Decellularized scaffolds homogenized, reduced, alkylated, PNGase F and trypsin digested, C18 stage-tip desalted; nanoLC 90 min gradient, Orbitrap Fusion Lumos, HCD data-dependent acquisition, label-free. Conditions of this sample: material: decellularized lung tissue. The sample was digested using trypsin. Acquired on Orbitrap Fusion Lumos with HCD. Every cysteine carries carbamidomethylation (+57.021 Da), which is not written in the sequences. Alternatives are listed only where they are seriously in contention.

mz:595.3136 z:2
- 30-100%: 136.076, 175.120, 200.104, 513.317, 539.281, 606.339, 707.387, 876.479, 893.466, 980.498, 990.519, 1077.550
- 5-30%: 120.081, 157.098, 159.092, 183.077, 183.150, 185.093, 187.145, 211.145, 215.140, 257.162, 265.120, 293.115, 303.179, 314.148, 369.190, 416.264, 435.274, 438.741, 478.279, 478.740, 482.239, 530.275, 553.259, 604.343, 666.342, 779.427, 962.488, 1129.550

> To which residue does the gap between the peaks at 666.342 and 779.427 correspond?
Observed difference: 113.085. Matching residue: leucine or isoleucine (L/I). Residue mass: 113.084.

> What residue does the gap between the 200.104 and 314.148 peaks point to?
The match is asparagine (N): gap 114.044, residue mass 114.043.

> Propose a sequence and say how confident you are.
AQNPLLCAFR - confident, 99%

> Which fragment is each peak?
immonium F at 120.081 | y1 at 175.120 | b2-NH3 at 183.077 | b2 at 200.104 | b3 at 314.148 | y7++ at 438.741 | y4 at 553.259 | y5 at 666.342 | y6 at 779.427 | y7 at 876.479 | y8 at 990.519